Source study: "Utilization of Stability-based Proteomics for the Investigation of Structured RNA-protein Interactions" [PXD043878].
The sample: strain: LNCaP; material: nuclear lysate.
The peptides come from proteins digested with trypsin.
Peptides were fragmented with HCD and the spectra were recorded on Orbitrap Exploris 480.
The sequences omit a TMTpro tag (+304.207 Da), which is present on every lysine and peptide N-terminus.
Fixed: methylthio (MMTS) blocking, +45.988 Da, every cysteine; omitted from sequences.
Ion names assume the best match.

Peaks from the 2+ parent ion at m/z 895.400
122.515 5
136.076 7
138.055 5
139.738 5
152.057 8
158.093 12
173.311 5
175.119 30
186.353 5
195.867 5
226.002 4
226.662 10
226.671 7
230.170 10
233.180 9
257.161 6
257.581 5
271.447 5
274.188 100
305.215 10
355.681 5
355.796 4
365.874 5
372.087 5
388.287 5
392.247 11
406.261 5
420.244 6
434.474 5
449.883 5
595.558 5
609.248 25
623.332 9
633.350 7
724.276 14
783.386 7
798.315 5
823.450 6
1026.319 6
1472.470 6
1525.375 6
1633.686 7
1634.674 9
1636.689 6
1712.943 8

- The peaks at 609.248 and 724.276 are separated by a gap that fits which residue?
  gap=115.028; residue=aspartate (D); residue mass=115.027

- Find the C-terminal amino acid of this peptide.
  R = arginine.

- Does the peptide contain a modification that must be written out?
  No, nothing to report.

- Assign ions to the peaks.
  - 175.12: y1 +R
- 274.19: y2 +V
- 609.25: y5 +ACD
- 724.28: y6 +D
- 392.25: b1 +S
- 623.33: b4 +SGS
- 823.45: b6 +LS
- 158.09: y1-NH3
- 257.16: y2-NH3
- 305.22: intact tag

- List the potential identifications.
  SSGSLSAGDDACDVR
How sure: 99%
Not ruled out: none